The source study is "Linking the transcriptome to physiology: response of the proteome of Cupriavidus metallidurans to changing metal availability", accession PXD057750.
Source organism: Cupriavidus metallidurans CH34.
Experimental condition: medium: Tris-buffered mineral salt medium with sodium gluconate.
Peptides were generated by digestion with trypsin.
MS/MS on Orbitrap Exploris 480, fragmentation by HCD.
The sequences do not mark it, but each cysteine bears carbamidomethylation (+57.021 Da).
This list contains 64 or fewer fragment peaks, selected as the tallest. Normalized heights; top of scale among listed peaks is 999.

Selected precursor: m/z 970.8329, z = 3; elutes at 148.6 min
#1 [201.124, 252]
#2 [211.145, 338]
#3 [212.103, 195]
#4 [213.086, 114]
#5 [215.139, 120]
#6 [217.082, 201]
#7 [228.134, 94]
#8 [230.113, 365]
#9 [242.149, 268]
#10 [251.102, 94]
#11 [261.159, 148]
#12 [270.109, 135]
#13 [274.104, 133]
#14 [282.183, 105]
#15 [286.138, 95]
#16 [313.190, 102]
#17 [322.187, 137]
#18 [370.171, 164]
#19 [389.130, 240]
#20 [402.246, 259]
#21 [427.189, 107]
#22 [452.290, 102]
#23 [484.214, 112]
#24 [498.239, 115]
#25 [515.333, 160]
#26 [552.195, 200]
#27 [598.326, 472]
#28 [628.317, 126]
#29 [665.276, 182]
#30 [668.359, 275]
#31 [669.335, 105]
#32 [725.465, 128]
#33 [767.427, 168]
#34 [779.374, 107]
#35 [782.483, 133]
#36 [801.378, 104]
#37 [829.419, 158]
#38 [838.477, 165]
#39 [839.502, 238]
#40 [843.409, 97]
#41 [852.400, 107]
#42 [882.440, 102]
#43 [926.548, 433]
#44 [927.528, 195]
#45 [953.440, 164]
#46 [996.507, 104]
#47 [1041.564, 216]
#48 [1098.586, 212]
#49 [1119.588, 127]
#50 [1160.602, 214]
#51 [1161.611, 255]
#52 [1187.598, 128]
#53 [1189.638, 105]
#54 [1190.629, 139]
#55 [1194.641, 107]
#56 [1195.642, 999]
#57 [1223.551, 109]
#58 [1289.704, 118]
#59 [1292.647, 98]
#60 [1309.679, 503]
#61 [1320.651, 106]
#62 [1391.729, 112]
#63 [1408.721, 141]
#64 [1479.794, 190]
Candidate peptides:
1) DTGDYLPLIQTDVAVNPGN(+0.98)SGGPLINLR, probability 0.98
Modifications: deamidation on N19 | Formula: C127H204N34O44 | Monoisotopic mass: 2909.4771 Da | Share of listed intensity explained: 59% | Cleavages seen: 16 of 27 | Source protein: Probable periplasmic serine endoprotease DegP-like (mucD, Q1LKM7) | Protein's organism: Cupriavidus metallidurans | Observed mass: 2909.477 Da | Stretches of unproven order: D1-T2, P7-V13, A14-V15, P23-L24, N26-R28
Labelled peaks:
402.246 → y3
515.333 → y4
725.465 → y6
782.483 → y7
839.502 → y8
926.548 → y9
1041.564 → y10
1098.586 → y11
1195.642 → y12
598.326 → y12^2
1309.679 → y13
1479.794 → y15
217.082 → b2
274.104 → b3
389.130 → b4
552.195 → b5
665.276 → b6
1292.647 → y13-17
1391.729 → y14-17
211.145 → internal LP
212.103 → internal NP
228.134 → internal IN
230.113 → internal QT
242.149 → internal IQ
270.109 → internal PGN(+0.98)
286.138 → internal DVA
452.290 → internal PLIQ
668.359 → internal PLIQTD